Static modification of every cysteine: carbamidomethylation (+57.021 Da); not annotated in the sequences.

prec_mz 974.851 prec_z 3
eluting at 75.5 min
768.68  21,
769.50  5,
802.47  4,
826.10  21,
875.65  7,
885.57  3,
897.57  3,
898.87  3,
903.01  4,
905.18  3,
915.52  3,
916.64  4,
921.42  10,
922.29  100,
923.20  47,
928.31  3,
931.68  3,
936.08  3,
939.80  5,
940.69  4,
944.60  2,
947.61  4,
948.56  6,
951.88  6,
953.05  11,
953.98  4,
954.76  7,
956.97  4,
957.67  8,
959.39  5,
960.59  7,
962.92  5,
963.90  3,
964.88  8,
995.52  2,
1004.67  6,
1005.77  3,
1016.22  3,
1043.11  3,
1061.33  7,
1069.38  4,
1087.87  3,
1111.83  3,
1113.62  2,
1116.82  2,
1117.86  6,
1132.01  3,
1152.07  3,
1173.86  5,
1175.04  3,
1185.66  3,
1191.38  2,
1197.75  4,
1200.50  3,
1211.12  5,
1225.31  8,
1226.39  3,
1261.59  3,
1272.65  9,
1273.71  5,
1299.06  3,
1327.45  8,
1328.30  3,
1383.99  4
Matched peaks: y15²⁺ (768.68), y16²⁺ (826.10), y24²⁺ (1225.31), b8 (802.47), b9 (915.52), b12 (1272.65), b12 iso1 (1273.71)
Match: (+43.01)-IIGFGSALLEEVDPNPANFVGAGIIHTK, 35%

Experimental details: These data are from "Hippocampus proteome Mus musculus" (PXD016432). The analysed material came from Mus musculus. Enzyme: trypsin. Run on Orbitrap Fusion ETD, fragmented with CID. Fragment m/z values are accurate only to about 0.5.